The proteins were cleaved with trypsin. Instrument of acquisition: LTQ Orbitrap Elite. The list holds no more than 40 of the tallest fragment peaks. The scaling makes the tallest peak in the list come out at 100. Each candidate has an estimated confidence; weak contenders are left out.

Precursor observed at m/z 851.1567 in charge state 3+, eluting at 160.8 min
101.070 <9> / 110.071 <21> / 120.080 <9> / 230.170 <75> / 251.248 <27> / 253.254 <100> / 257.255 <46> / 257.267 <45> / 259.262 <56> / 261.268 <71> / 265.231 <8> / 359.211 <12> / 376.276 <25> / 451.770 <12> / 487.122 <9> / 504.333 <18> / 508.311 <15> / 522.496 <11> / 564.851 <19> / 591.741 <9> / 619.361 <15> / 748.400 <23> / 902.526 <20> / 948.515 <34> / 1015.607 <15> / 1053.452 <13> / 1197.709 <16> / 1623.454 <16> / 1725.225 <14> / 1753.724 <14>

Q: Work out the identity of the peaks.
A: 376.276 y1, 504.333 y2, 619.361 y3, 748.400 y4, 948.515 y6, 359.211 b1, 902.526 b4, 451.770 b4++, 1015.607 b5, 508.311 b5++, 564.851 b6++, 1197.709 b7-H2O, 101.070 immonium Q, 120.080 immonium F, 230.170 tag ion

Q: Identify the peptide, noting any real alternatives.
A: [TMT6plex]-EK[TMT6plex]GELLSQFLSLEDQK[TMT6plex]
Confidence: 0.99

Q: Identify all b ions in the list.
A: b1, b4, b5 and b6.